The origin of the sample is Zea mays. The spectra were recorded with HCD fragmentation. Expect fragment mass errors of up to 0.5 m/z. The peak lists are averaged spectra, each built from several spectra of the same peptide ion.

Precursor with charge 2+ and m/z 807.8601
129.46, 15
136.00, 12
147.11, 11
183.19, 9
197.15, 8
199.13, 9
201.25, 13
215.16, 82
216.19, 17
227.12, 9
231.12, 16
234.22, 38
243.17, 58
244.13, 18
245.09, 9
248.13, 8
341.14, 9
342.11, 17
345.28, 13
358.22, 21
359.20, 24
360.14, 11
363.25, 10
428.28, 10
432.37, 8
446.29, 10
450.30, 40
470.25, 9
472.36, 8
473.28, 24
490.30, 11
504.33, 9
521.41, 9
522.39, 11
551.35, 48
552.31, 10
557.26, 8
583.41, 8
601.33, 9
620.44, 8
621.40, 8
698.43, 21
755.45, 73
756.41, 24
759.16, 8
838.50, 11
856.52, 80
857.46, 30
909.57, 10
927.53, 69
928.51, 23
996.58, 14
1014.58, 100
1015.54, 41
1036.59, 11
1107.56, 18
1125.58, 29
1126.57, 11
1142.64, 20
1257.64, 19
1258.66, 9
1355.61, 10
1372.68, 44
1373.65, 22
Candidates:
1. LEDDQSATGFTSESK (prob. 99%)
PTMs: none | Calculated mass: 1613.7057 Da | Backbone bonds with an ion: 13 of 14
Annotation:
129.46, 15 = ?
136.00, 12 = ?
147.11, 11 = y1+
183.19, 9 = ?
197.15, 8 = ?
199.13, 9 = ?
201.25, 13 = ?
215.16, 82 = a2+
216.19, 17 = ?
227.12, 9 = ?
231.12, 16 = ?
234.22, 38 = y2+
243.17, 58 = b2+
244.13, 18 = ?
245.09, 9 = ?
248.13, 8 = ?
341.14, 9 = ?
342.11, 17 = ?
345.28, 13 = y3-H2O+
358.22, 21 = b3+
359.20, 24 = ?
360.14, 11 = ?
363.25, 10 = y3+
428.28, 10 = ?
432.37, 8 = y4-H2O+
446.29, 10 = ?
450.30, 40 = y4+
470.25, 9 = ?
472.36, 8 = ?
473.28, 24 = b4+
490.30, 11 = ?
504.33, 9 = ?
521.41, 9 = ?
522.39, 11 = ?
551.35, 48 = y5+
552.31, 10 = y5+ M+1
557.26, 8 = ?
583.41, 8 = b5-H2O+
601.33, 9 = b5+
620.44, 8 = ?
621.40, 8 = ?
698.43, 21 = y6+
755.45, 73 = y7+
756.41, 24 = y7+ M+1
759.16, 8 = ?
838.50, 11 = y8-H2O+
856.52, 80 = y8+
857.46, 30 = y8+ M+1
909.57, 10 = ?
927.53, 69 = y9+
928.51, 23 = y9+ M+1
996.58, 14 = y10-H2O+
1014.58, 100 = y10+
1015.54, 41 = y10+ M+1
1036.59, 11 = ?
1107.56, 18 = ?
1125.58, 29 = y11-NH3+
1126.57, 11 = y11-NH3+ M+1
1142.64, 20 = y11+
1257.64, 19 = y12+
1258.66, 9 = y12+ M+1
1355.61, 10 = y13-NH3+
1372.68, 44 = y13+
1373.65, 22 = y13+ M+1